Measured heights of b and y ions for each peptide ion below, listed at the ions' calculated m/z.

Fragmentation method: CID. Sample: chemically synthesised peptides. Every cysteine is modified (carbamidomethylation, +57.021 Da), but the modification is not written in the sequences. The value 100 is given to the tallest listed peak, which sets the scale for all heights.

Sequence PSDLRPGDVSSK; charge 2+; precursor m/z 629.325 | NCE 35
185.092 : 7 "b2+"
234.145 : 10 "y2+"
296.650 : 3 "y6++"
300.119 : 14 "b3+"
321.177 : 7 "y3+"
333.682 : 1 "b6++"
345.177 : 3 "y7++"
362.193 : 6 "b7++"
413.203 : 5 "b4+"
420.245 : 64 "y4+"
423.227 : 1 "y8++"
469.241 : 13 "b9++"
479.769 : 95 "y9++"
512.757 : 17 "b10++"
535.272 : 54 "y5+"
537.283 : 52 "y10++"
556.273 : 19 "b11++"
569.304 : 36 "b5+"
580.799 : 42 "y11++"
592.294 : 1 "y6+"
666.357 : 8 "b6+"
689.346 : 25 "y7+"
838.405 : 100 "b8+"
845.448 : 8 "y8+"
937.474 : 17 "b9+"
958.532 : 29 "y9+"
1024.506 : 10 "b10+"
1073.559 : 5 "y10+"
1111.538 : 13 "b11+"
1160.591 : 4 "y11+"

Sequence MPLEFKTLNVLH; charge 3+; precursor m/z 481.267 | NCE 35
156.077 : 7 "y1+"
229.101 : 2 "b2+"
269.161 : 3 "y2+"
342.185 : 5 "b3+"
348.706 : 2 "y6++"
368.229 : 2 "y3+"
373.699 : 3 "b6++"
412.753 : 2 "y7++"
424.223 : 2 "b7++"
471.227 : 2 "b4+"
486.287 : 8 "y8++"
550.809 : 9 "y9++"
587.320 : 2 "b10++"
595.356 : 7 "y5+"
607.351 : 32 "y10++"
618.296 : 2 "b5+"
643.862 : 4 "b11++"
655.877 : 100 "y11++"
696.404 : 8 "y6+"
746.391 : 14 "b6+"
847.438 : 1 "b7+"
971.567 : 1 "y8+"

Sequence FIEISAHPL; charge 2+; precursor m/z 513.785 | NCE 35
229.155 : 5 "y2+"
261.160 : 26 "b2+"
262.645 : 4 "y5++"
366.214 : 4 "y3+"
383.708 : 5 "y7++"
390.202 : 19 "b3+"
437.251 : 11 "y4+"
440.250 : 3 "y8++"
448.237 : 10 "b8++"
503.286 : 10 "b4+"
524.283 : 20 "y5+"
590.318 : 6 "b5+"
637.367 : 26 "y6+"
661.356 : 2 "b6+"
766.409 : 100 "y7+"
798.414 : 7 "b7+"
879.493 : 1 "y8+"
895.467 : 1 "b8+"

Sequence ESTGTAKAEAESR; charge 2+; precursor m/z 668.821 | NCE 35
262.151 : 100 "y2+"
391.194 : 12 "y3+"
431.225 : 6 "y8++"
462.231 : 62 "y4+"
481.749 : 12 "y9++"
510.259 : 25 "y10++"
560.783 : 62 "y11++"
591.273 : 56 "y5+"
604.299 : 69 "y12++"
662.310 : 94 "y6+"
746.368 : 12 "b8+"
790.405 : 94 "y7+"
861.442 : 75 "y8+"
875.411 : 31 "b9+"
946.448 : 6 "b10+"
962.490 : 25 "y9+"
1019.512 : 19 "y10+"
1075.490 : 44 "b11+"

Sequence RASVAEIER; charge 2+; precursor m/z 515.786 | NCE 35
175.119 : 50 "y1+"
228.146 : 3 "b2+"
243.145 : 6 "b5++"
304.162 : 11 "y2+"
307.666 : 1 "b6++"
309.166 : 3 "y5++"
315.178 : 5 "b3+"
358.701 : 24 "y6++"
364.208 : 2 "b7++"
402.217 : 5 "y7++"
414.246 : 14 "b4+"
417.246 : 73 "y3+"
428.730 : 6 "b8++"
437.735 : 6 "y8++"
485.283 : 23 "b5+"
546.288 : 6 "y4+"
614.326 : 98 "b6+"
617.325 : 17 "y5+"
716.394 : 35 "y6+"
727.410 : 39 "b7+"
803.426 : 28 "y7+"
856.452 : 100 "b8+"
874.463 : 48 "y8+"

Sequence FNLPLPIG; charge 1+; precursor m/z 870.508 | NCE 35
286.176 : 8 "y3+"
375.203 : 3 "b3+"
472.255 : 4 "b4+"
496.313 : 35 "y5+"
585.340 : 42 "b5+"
609.397 : 11 "y6+"
682.392 : 6 "b6+"
723.440 : 1 "y7+"
795.476 : 100 "b7+"